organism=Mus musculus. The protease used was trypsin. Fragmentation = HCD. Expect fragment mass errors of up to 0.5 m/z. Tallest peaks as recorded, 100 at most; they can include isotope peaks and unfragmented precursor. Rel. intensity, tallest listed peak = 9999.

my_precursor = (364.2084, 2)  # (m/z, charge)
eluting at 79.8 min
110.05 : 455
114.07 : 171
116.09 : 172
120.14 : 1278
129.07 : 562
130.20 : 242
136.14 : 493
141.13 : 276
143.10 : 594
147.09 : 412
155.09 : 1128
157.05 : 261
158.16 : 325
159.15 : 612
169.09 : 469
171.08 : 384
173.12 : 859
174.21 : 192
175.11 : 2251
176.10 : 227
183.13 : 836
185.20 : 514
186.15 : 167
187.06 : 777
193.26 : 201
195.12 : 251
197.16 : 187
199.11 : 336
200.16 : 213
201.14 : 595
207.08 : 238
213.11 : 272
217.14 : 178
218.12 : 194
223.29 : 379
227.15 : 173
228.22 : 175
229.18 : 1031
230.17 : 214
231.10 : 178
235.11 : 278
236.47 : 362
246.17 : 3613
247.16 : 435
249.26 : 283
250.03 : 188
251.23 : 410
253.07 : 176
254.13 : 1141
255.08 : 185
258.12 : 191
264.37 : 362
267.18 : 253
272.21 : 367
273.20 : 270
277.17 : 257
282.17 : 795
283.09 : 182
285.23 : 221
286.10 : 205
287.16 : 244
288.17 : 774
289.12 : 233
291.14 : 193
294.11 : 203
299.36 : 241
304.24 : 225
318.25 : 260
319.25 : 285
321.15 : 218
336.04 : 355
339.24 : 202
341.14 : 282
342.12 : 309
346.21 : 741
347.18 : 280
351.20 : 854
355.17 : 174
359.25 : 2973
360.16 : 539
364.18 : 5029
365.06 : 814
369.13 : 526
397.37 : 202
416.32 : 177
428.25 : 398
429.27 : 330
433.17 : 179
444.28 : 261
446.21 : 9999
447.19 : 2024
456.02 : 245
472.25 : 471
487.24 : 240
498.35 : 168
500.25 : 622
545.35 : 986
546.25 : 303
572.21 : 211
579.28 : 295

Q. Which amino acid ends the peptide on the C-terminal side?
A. Residue: arginine (R).

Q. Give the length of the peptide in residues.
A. Residue count: 7.

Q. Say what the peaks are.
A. 175.11 (y(1)), 246.17 (y(2)), 359.25 (y(3)), 446.21 (y(4)), 545.35 (y(5)), 183.13 (b(2)), 282.17 (b(3)), 369.13 (b(4)), 229.18 (y(2)-NH3), 428.25 (y(4)-H2O), 351.20 (b(4)-H2O), 155.09 (a(2)), 254.13 (a(3)), 360.16 (y(3) M+1), 447.19 (y(4) M+1), 546.25 (y(5) M+1)

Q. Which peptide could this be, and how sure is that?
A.
- (-17.03)-QAVSLAR [98%]

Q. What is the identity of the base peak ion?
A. m/z 446.21 is identified as y(4), representing the last 4 residues (SLAR), charge 1+.

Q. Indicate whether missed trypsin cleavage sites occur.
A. Missed sites: 0.